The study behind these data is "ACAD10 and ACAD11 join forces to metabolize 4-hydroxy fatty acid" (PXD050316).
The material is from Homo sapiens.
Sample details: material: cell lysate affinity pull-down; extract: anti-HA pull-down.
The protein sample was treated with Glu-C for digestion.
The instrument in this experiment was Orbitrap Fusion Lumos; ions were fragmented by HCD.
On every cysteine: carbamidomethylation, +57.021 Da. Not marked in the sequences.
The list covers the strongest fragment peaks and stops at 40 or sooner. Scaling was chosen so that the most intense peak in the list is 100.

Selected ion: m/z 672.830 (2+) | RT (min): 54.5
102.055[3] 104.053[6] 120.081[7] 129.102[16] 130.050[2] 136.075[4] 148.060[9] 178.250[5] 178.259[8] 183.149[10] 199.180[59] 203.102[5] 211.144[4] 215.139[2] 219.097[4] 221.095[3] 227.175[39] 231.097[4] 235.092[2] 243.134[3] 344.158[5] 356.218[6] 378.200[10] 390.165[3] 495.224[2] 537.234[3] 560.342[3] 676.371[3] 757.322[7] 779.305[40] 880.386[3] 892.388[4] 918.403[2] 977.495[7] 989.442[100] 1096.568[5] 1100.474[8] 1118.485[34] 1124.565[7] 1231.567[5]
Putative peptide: LLEPIPYEFMA with a sodium ion in place of a proton (+21.982 Da) (unlocalised) - very likely
Taxon: Homo sapiens; Neutral mass: 1343.645 Da
Marked peaks: 221.095: y2; 779.305: y6; 892.388: y7; 989.442: y8; 1118.485: y9; 1231.567: y10; 227.175: b2; 356.218: b3; 977.495: b8; 1124.565: b9; 1100.474: y9-H2O; 199.180: a2; 1096.568: a9; 183.149: internal PI-CO; 211.144: internal PI; 215.139: internal LE-CO; 243.134: internal LE; 102.055: Imm-E; 104.053: Imm-M; 120.081: Imm-F; 136.075: Imm-Y